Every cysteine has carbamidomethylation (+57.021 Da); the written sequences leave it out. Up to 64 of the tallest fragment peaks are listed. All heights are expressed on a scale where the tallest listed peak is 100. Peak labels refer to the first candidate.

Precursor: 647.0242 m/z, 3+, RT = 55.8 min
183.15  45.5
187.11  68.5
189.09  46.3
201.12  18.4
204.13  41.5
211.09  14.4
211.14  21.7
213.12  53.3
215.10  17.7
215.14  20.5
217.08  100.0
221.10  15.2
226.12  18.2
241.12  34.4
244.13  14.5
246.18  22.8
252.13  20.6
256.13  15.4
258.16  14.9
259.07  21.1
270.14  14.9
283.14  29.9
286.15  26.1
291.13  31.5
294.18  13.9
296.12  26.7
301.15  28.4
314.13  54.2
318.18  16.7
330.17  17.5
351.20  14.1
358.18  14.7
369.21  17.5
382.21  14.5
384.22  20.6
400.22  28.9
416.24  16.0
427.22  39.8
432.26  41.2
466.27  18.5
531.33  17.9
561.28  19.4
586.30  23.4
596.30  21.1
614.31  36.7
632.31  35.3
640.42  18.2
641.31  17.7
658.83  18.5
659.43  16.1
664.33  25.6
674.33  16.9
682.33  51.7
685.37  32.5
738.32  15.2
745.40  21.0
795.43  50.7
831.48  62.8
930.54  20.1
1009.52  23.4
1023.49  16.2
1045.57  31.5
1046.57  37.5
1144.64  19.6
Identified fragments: 246.18 is y2 +VK; 432.26 is y3 +W; 531.33 is y4 +V; 659.43 is y5 +K; 831.48 is y7 +GD; 416.24 is y7(2+); 930.54 is y8 +V; 1045.57 is y9 +D; 1144.64 is y10 +V; 241.12 is b2 +(+26.02)-VD; 369.21 is b3 +K; 466.27 is b4 +P; 682.33 is b6 +SE; 795.43 is b7 +I; 1009.52 is b9 +VD; 685.37 is y12-NH3(2+); 351.20 is b3-H2O; 664.33 is b6-H2O; 632.31 is b12-NH3(2+); 745.40 is b14-H2O(2+); 213.12 is a2; 296.12 is internal PSE-H2O; 301.15 is internal GDK; 314.13 is internal PSE; 330.17 is internal SEI; 400.22 is internal VGDK; 427.22 is internal PSEI; 641.31 is internal PSEIVD; 1046.57 is y9 M+1
Sequence: (+26.02)-VDKPSEIVDVGDKVWVK [high, 85%]; else something unlisted [very low, 15%]
Mods: an acetaldehyde adduct on the N-terminus; Monoisotopic mass: 1938.0462 Da; Share of listed intensity explained: 50%; Bond coverage: 12 of 16; Protein match: Zinc finger CCHC domain-containing protein 17 (ZCCHC17, Q9NP64); Residues: 54-70; Organism: Homo sapiens; Order not fixed by the main ion series: V1-D2, S5-E6, G11-D12, V16-K17

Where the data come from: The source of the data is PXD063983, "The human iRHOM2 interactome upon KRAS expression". The sample was prepared from Homo sapiens. Recorded for this sample: material: cells (anti-HA immunoprecipitate); genotype: HA-iRhom2 wild type; treatment: KRAS G12V expression; medium: DMEM high glucose with 10% FBS; extract: anti-HA pull-down, on-bead tryptic digest. The digestion used trypsin. Instrument used: Q Exactive. Fragmentation used: HCD.